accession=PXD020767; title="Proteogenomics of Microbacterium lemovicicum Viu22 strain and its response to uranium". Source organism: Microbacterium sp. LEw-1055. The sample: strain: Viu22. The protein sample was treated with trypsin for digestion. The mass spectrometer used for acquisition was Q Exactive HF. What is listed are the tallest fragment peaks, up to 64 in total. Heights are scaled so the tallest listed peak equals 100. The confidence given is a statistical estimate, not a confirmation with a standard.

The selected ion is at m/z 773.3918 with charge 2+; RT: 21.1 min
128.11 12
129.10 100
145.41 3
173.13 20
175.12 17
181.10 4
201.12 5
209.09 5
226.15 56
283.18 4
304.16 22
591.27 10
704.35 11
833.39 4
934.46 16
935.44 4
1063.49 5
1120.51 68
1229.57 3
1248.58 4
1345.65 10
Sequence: VTPKGETELSAEER
P(correct): 99%
PTMs: none; Share of listed intensity explained: 66%; Backbone bonds with an ion: 10 of 13; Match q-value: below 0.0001; Neutral mass: 1544.769 Da
Peaks accounted for: 175.12 -> y1, 304.16 -> y2, 591.27 -> y5, 704.35 -> y6, 833.39 -> y7, 934.46 -> y8, 1063.49 -> y9, 1120.51 -> y10, 1248.58 -> y11, 1345.65 -> y12, 201.12 -> b2, 173.13 -> a2, 226.15 -> internal PK, 283.18 -> internal PKG